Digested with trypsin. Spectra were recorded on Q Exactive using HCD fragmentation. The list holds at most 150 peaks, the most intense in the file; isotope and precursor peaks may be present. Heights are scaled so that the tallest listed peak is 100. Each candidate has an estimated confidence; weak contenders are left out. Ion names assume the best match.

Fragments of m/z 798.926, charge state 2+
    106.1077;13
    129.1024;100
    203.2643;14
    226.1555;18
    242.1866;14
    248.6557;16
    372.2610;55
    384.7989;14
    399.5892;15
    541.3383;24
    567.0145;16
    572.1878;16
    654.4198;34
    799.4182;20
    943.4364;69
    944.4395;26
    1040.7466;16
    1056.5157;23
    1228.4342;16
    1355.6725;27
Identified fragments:
m/z 372.2610: y3
m/z 943.4364: y8
m/z 1056.5157: y9
m/z 1355.6725: y12
m/z 242.1866: b2
m/z 541.3383: b5
m/z 654.4198: b6
m/z 129.1024: y1-H2O
m/z 226.1555: internal-PK
m/z 572.1878: internal-PDEDD
m/z 944.4395: y8 M+1
Candidate peptides:
1. IKADLIPDEDDPKK [high, 90%]
Modifications: none
Monoisotopic mass: 1595.8407 Da
Explained intensity: 74%
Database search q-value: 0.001